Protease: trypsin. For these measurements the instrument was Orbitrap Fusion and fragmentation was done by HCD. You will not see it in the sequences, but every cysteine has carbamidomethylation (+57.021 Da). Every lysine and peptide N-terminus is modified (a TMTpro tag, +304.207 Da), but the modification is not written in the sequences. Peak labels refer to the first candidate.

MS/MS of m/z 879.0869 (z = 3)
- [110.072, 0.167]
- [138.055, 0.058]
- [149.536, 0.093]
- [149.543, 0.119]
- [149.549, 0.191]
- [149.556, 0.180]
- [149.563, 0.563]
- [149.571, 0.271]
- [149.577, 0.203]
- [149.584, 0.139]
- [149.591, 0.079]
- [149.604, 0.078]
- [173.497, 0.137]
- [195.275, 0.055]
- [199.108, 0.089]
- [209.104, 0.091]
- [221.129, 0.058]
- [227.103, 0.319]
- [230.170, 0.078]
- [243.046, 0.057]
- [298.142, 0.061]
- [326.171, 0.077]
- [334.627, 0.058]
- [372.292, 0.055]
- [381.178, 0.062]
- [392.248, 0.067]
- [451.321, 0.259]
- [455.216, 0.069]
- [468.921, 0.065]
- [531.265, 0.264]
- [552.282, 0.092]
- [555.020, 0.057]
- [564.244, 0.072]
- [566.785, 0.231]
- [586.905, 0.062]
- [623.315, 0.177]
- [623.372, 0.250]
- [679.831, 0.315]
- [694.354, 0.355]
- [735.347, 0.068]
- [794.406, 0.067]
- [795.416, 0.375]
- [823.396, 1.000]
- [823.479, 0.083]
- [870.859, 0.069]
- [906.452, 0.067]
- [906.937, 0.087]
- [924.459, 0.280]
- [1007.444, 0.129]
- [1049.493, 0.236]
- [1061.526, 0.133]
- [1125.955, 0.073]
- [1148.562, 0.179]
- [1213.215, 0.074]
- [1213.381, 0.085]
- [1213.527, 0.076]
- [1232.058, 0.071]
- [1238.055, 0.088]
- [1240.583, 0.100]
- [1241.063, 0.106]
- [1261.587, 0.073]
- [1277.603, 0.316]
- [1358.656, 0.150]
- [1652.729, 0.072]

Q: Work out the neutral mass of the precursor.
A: Subtract 1.00728 from the m/z and multiply the result by 3: 2634.239 Da.

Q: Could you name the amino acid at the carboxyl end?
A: That is lysine (K).

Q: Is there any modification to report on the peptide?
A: Modifications to report: none.

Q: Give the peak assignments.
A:
m/z 451.321: y1 +K
m/z 623.372: y3 +GD
m/z 795.416: y5 +GD
m/z 924.459: y6 +E
m/z 1061.526: y7 +H
m/z 531.265: y7 2+
m/z 566.785: y8 2+ +A
m/z 1358.656: y10 +PE
m/z 679.831: y10 2+
m/z 906.937: y14 2+
m/z 392.248: b1 +S
m/z 552.282: b2 +C
m/z 623.315: b3 +A
m/z 694.354: b4 +A
m/z 823.396: b5 +E
m/z 1049.493: b7 +PE
m/z 1148.562: b8 +V
m/z 1277.603: b9 +E
m/z 906.452: y6-H2O
m/z 735.347: y11-H2O 2+
m/z 199.108: internal EP-CO
m/z 209.104: internal AH
m/z 227.103: internal EP
m/z 298.142: internal AEP
m/z 326.171: internal PEV
m/z 455.216: internal EPEV
m/z 564.244: internal PEAHE
m/z 110.072: imm. H

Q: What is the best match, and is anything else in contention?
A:
* SCAAEPEVEPEAHEGDGDK (99%)

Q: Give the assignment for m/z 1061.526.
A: It is y7 at m/z 1061.526: the last 7 residues (HEGDGDK), charge 1+.

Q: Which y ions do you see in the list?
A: y1, y3, y5, y6, y7, y8, y10 and y14.